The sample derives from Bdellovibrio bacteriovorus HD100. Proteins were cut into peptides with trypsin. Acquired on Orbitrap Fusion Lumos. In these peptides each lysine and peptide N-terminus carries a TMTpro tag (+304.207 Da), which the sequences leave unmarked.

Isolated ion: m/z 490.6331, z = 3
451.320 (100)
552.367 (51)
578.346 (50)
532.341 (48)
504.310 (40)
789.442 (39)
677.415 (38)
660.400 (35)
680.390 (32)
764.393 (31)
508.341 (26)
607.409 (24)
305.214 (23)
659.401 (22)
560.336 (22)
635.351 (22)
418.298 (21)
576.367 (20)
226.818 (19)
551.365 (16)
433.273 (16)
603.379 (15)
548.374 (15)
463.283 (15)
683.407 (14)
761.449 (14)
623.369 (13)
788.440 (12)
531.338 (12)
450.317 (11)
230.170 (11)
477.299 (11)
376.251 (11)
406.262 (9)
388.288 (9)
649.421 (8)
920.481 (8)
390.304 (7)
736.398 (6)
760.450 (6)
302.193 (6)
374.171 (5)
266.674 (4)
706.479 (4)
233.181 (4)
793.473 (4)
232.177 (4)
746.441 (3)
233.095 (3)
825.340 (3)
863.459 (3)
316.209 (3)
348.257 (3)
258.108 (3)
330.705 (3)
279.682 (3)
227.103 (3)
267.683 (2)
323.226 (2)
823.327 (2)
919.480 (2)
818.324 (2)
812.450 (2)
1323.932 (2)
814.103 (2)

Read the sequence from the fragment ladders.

The precursor sits at m/z 490.6331 with charge 3+, so the neutral mass is 1468.877 Da.

The y ladder begins at 19.018 (water plus a proton) and is read from the C-terminus:
y1 451.320: +432.302 = K(+304.21)
y2 508.341: +57.021 = G
y3 623.369: +115.028 = D
y4 680.390: +57.021 = G
y5 793.473: +113.083 = L/I
Spacing between the final y ion and MH+: 676.41 = an unassigned stretch

b ladder, read from the N-terminal end, beginning with a proton (1.007):
b1 406.262: +405.255 = T with the terminal +304.21
b2 477.299: +71.037 = A
b3 578.346: +101.047 = T
b4 677.415: +99.069 = V

The matching sequence is TATVLGDGK, which has a calculated mass of 1468.875 Da. These steps cannot tell L from I.

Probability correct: 99%
Annotation: 305.21 intact tag, 406.26 b1, 451.32 y1, 477.30 b2, 508.34 y2, 560.34 b3-H2O, 578.35 b3, 623.37 y3, 649.42 a4, 659.40 b4-H2O, 677.42 b4, 680.39 y4, 793.47 y5
Looks chimeric with: QAMEVGVK (3+, m/z 490.63): 504.31 b2, 607.41 y3, 635.35 b3, 706.48 y4, 764.39 b4, 863.46 b5, 920.48 b6